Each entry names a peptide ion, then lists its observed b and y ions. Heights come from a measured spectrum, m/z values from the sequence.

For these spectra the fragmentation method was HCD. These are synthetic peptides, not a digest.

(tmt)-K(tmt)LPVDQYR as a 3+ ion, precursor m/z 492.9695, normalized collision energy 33
175.119	270	y1
294.218	360	b1++
338.182	30	y2
350.760	450	b2++
389.198	40	y6++
399.286	30	b3++
448.820	160	b4++
466.241	450	y3
506.334	999	b5++
570.363	210	b6++
581.268	50	y4
587.428	30	b1
651.895	70	b7++
680.336	20	y5
700.512	10	b2
777.389	180	y6
890.473	40	y7

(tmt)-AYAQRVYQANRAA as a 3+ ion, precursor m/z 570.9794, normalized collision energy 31
161.092	285	y2
301.207	428	b1
410.237	999	b5++
431.236	143	y4
459.772	285	b6++
464.271	571	b2
502.273	571	y5
535.308	428	b3
541.303	714	b7++
605.333	571	b8++
630.332	428	y6
640.851	571	b9++
663.366	285	b4
697.873	428	b10++
705.865	285	y12++
793.395	856	y7
892.464	428	y8

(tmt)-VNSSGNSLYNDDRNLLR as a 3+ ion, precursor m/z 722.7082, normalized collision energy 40
175.119	999	y1
288.203	120	y2
329.239	260	b1
336.219	440	y5++
393.733	430	y6++
401.287	110	y3
443.282	210	b2
451.246	30	y7++
508.268	20	y8++
515.330	250	y4
530.314	170	b3
589.799	30	y9++
617.346	170	b4
671.431	110	y5
674.367	280	b5
689.857	30	y11++
775.390	20	y13++
786.458	60	y6
788.410	280	b6
818.906	30	y14++
826.397	40	b13++
862.422	30	y15++
875.442	280	b7
883.419	50	b14++
919.443	60	y16++
939.961	30	b15++
988.526	90	b8
996.503	30	b16++
1151.589	20	b9
1380.659	10	b11

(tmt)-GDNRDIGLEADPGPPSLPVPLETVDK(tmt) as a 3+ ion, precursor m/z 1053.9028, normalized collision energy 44
287.192	70	b1
336.685	30	b4++
376.276	999	y1
394.198	240	b5++
402.219	460	b2
479.251	80	b7++
491.303	360	y2
516.262	90	b3
535.793	80	b8++
590.371	180	y3
600.315	220	b9++
635.833	90	b10++
672.363	80	b4
691.419	270	y4
693.347	619	b11++
741.873	40	b12++
787.390	170	b5
818.910	20	b14++
820.461	170	y5
867.436	20	b15++
900.474	20	b6
933.545	90	y6
957.495	50	b7
1030.598	330	y7
1070.579	50	b8
1199.622	120	b9
1226.719	70	y9
1270.659	60	b10
1385.686	420	b11
1539.760	20	b13

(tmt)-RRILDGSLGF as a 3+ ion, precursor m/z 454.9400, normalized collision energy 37
166.086	999	y1
223.108	320	y2
271.690	50	b2++
328.232	20	b3++
384.774	90	b4++
386.271	20	b1
442.287	689	b5++
470.798	240	b6++
514.314	420	b7++
570.856	110	b8++
599.367	200	b9++
940.589	20	b6
1027.621	30	b7

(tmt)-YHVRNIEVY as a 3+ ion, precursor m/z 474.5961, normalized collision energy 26
182.081	160	y1
281.150	20	y2
393.234	10	b1
450.256	20	b5++
506.798	50	b6++
571.319	999	b7++
620.854	320	b8++
1141.632	20	b7

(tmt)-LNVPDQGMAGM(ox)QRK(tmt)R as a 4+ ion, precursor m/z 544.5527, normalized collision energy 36
175.119	60	y1
343.254	150	b1
408.229	20	y8+++
408.772	10	y4++
427.236	20	y9+++
457.297	999	b2
469.922	100	y10+++
510.800	50	y6++
540.615	120	y12+++
546.319	100	y7++
556.366	889	b3
611.839	60	y8++
640.350	180	y9++
704.379	90	y10++
761.893	70	y11++
768.445	190	b5
810.419	60	y12++
953.525	40	b7

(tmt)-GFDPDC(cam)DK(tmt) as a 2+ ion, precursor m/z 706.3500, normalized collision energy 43
287.192	250	b1
376.276	519	y1
434.260	170	b2
491.303	60	y2
549.287	999	b3
651.333	230	y3
761.367	110	b5
766.360	60	y4
863.413	410	y5
978.440	20	y6
1036.424	50	b7

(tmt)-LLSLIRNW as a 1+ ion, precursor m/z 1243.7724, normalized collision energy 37
343.254	519	b1
456.338	450	b2
543.370	999	b3
588.325	50	y4
656.454	839	b4
701.409	70	y5
769.539	539	b5
901.525	60	y7
925.640	290	b6
1039.682	210	b7

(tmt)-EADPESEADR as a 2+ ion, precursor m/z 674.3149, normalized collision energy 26
175.119	200	y1
359.213	40	b1
361.183	60	y3
430.250	20	b2
545.277	999	b3
577.258	80	y5
771.372	90	b5
803.353	989	y7
987.447	60	b7
989.417	40	y9
1058.484	10	b8
1173.511	180	b9

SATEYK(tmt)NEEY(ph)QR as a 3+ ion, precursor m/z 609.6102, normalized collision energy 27
159.076	260	b2
175.119	80	y1
260.124	130	b3
389.167	90	b4
455.248	110	b6++
546.207	200	y3
576.790	170	b8++
638.300	569	y7++
675.250	509	y4
719.832	999	y8++
784.353	420	y9++
804.292	100	y5
834.877	869	y10++
918.335	310	y6

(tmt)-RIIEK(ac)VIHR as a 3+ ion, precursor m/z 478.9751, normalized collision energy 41
156.593	40	y2++
175.119	999	y1
193.639	210	b1++
213.135	20	y3++
250.181	40	b2++
262.669	10	y4++
306.723	30	b3++
312.178	280	y2
347.722	20	y5++
371.245	200	b4++
386.271	60	b1
425.262	380	y3
456.297	639	b5++
499.355	20	b2
505.832	330	b6++
524.330	300	y4
525.327	80	y8++
562.374	100	b7++
612.439	10	b3
630.903	40	b8++
694.436	150	y5
741.482	260	b4
823.478	100	y6
911.588	130	b5
936.562	40	y7
1010.656	110	b6
1049.647	40	y8
1123.740	40	b7

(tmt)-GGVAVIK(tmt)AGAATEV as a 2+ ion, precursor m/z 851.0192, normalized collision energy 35
287.192	120	b1
344.213	160	b2
443.282	370	b3
514.319	589	b4
542.368	669	b7++
577.887	490	b8++
606.397	509	b9++
613.387	599	b5
641.916	999	b10++
677.435	929	b11++
726.471	390	b6
727.958	679	b12++
792.480	909	b13++
975.567	240	y8
1083.729	80	b7
1088.651	200	y9
1187.720	110	y10
1258.757	130	y11
1414.847	30	y13